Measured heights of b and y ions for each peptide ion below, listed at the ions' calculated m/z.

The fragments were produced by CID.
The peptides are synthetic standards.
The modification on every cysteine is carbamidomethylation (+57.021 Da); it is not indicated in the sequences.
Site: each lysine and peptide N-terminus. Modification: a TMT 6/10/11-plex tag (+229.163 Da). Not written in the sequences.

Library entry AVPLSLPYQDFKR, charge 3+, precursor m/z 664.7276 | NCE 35
301.207 | 20.0 = b1; 340.226 | 22.0 = y3++; 397.740 | 2.0 = y4++; 400.276 | 29.0 = b2; 532.377 | 2.0 = y2; 591.827 | 25.0 = y7++; 610.413 | 5.0 = b4; 648.369 | 9.0 = y8++;
679.445 | 12.0 = y3; 691.885 | 8.0 = y9++; 697.445 | 12.0 = b5; 748.427 | 3.0 = y10++; 794.472 | 3.0 = y4; 796.954 | 100.0 = y11++; 810.529 | 14.0 = b6; 846.488 | 19.0 = y12++;
909.532 | 13.0 = b12++; 922.531 | 2.0 = y5; 1085.594 | 1.0 = y6; 1182.647 | 12.0 = y7; 1313.730 | 6.0 = b10

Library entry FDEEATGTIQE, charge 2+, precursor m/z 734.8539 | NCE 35
276.119 | 34.4 = y2; 377.239 | 1.6 = b1; 389.203 | 9.8 = y3; 490.251 | 6.6 = y4; 492.266 | 1.6 = b2; 547.272 | 22.9 = y5; 621.308 | 8.2 = b3; 648.320 | 63.9 = y6;
719.357 | 9.8 = y7; 750.351 | 13.1 = b4; 821.388 | 67.2 = b5; 848.400 | 3.3 = y8; 922.436 | 37.7 = b6; 979.457 | 16.4 = b7; 1080.505 | 41.0 = b8; 1193.589 | 100.0 = b9

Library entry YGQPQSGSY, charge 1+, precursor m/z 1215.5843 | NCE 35
393.234 | 9.0 = b1; 450.255 | 14.0 = b2; 578.314 | 100.0 = b3; 638.278 | 27.0 = y6; 675.366 | 3.0 = b4; 803.425 | 36.0 = b5; 823.358 | 1.0 = y8; 890.457 | 29.0 = b6;
947.478 | 23.0 = b7; 1034.510 | 47.0 = b8

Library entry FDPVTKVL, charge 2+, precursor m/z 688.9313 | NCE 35
377.239 | 7.0 = b1; 492.266 | 100.0 = b2; 573.850 | 14.0 = b6++; 588.428 | 4.0 = y3; 589.318 | 2.0 = b3; 623.384 | 39.0 = b7++; 788.544 | 1.0 = y5; 789.434 | 1.0 = b5;
885.597 | 97.0 = y6; 1000.624 | 9.0 = y7

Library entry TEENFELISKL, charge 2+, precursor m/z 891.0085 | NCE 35
331.218 | 8.0 = b1; 460.260 | 24.0 = b2; 489.360 | 17.0 = y2; 576.392 | 64.0 = y3; 589.303 | 27.0 = b3; 689.476 | 37.0 = y4; 703.346 | 28.0 = b4; 802.560 | 47.0 = y5;
825.461 | 100.0 = b10++; 850.414 | 22.0 = b5; 931.603 | 25.0 = y6; 979.457 | 58.0 = b6; 1078.671 | 20.0 = y7; 1092.541 | 48.0 = b7; 1192.714 | 27.0 = y8; 1205.625 | 49.0 = b8;
1292.657 | 12.0 = b9; 1321.756 | 20.0 = y9; 1450.799 | 11.0 = y10

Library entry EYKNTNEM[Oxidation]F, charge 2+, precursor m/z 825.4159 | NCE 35
313.122 | 2.0 = y2; 359.213 | 8.0 = b1; 497.292 | 6.0 = b4++; 522.276 | 5.0 = b2; 547.816 | 5.0 = b5++; 556.207 | 5.0 = y4; 604.837 | 26.0 = b6++; 657.255 | 2.0 = y5;
669.359 | 100.0 = b7++; 742.876 | 53.0 = b8++; 771.298 | 67.0 = y6; 879.534 | 8.0 = b3; 993.577 | 4.0 = b4; 1094.625 | 3.0 = b5; 1128.556 | 4.0 = y7; 1208.668 | 4.0 = b6;
1291.619 | 7.0 = y8; 1337.710 | 5.0 = b7

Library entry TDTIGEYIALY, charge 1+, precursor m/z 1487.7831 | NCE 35
446.245 | 5.0 = b2; 547.292 | 4.0 = b3; 642.350 | 2.0 = y5; 660.377 | 9.0 = b4; 717.398 | 6.0 = b5; 846.441 | 28.0 = b6; 1009.504 | 44.0 = b7; 1122.588 | 60.0 = b8;
1193.625 | 82.0 = b9; 1306.709 | 100.0 = b10

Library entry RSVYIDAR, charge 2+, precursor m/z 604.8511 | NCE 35
175.119 | 2.0 = y1; 246.156 | 67.0 = y2; 361.183 | 1.0 = y3; 386.271 | 2.0 = b1; 473.303 | 1.0 = b2; 482.277 | 5.0 = b6++; 517.795 | 1.0 = b7++; 572.372 | 6.0 = b3;
637.330 | 2.0 = y5; 823.431 | 3.0 = y7; 848.519 | 1.0 = b5; 963.546 | 100.0 = b6; 1034.583 | 2.0 = b7

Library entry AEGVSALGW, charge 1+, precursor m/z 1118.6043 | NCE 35
430.250 | 14.0 = b2; 487.271 | 13.0 = b3; 586.340 | 29.0 = b4; 673.372 | 30.0 = b5; 744.409 | 65.0 = b6; 818.404 | 1.0 = y8; 857.493 | 100.0 = b7; 914.514 | 55.0 = b8

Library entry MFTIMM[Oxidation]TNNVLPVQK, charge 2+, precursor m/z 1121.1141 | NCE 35
361.211 | 3.0 = b1; 376.276 | 9.0 = y1; 504.334 | 12.0 = y2; 508.279 | 6.0 = b2; 603.403 | 3.0 = y3; 609.327 | 12.0 = b3; 694.892 | 4.0 = y10++; 700.456 | 100.0 = y4;
722.411 | 17.0 = b4; 813.540 | 34.0 = y5; 853.451 | 12.0 = b5; 912.608 | 9.0 = y6; 1000.487 | 8.0 = b6; 1026.651 | 9.0 = y7; 1101.534 | 4.0 = b7; 1140.694 | 8.0 = y8;
1215.577 | 4.0 = b8; 1241.741 | 11.0 = y9; 1329.620 | 8.0 = b9; 1388.777 | 4.0 = y10; 1428.689 | 23.0 = b10; 1519.817 | 9.0 = y11; 1541.773 | 37.0 = b11; 1632.901 | 2.0 = y12;
1733.949 | 2.0 = y13; 1737.894 | 4.0 = b13; 1865.953 | 3.0 = b14; 1881.018 | 1.0 = y14

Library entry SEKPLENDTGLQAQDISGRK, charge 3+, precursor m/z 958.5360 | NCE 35
317.202 | 2.0 = b1; 338.719 | 1.0 = y4++; 376.276 | 8.0 = y1; 395.261 | 27.0 = y5++; 402.255 | 2.0 = b3++; 446.245 | 5.0 = b2; 452.774 | 4.0 = y6++; 507.323 | 2.0 = b5++;
516.804 | 1.0 = y7++; 552.322 | 4.0 = y8++; 571.845 | 5.0 = b6++; 589.398 | 3.0 = y3; 616.351 | 5.0 = y9++; 628.866 | 5.0 = b7++; 672.893 | 3.0 = y10++; 676.430 | 6.0 = y4;
686.380 | 36.0 = b8++; 701.404 | 6.0 = y11++; 736.904 | 5.0 = b9++; 751.928 | 100.0 = y12++; 765.414 | 10.0 = b10++; 789.514 | 18.0 = y5; 803.503 | 21.0 = b3; 809.442 | 11.0 = y13++;
821.956 | 10.0 = b11++; 866.463 | 11.0 = y14++; 885.986 | 14.0 = b12++; 900.555 | 8.0 = b4; 904.541 | 12.0 = y6; 921.504 | 12.0 = b13++; 930.984 | 15.0 = y15++; 985.533 | 6.0 = b14++;
987.526 | 4.0 = y16++; 1013.640 | 3.0 = b5; 1032.600 | 8.0 = y7; 1036.053 | 34.0 = y17++; 1043.047 | 20.0 = b15++; 1099.589 | 4.0 = b16++; 1103.637 | 10.0 = y8; 1142.682 | 12.0 = b6;
1171.616 | 2.0 = b18++; 1214.682 | 23.0 = y18++; 1231.696 | 4.0 = y9; 1249.666 | 6.0 = b19++; 1256.725 | 3.0 = b7; 1279.203 | 3.0 = y19++; 1344.780 | 4.0 = y10; 1371.752 | 42.0 = b8;
1401.801 | 4.0 = y11; 1472.800 | 2.0 = b9; 1502.849 | 10.0 = y12; 1529.821 | 2.0 = b10; 1617.876 | 1.0 = y13; 1642.905 | 3.0 = b11; 1731.919 | 2.0 = y14; 1770.964 | 1.0 = b12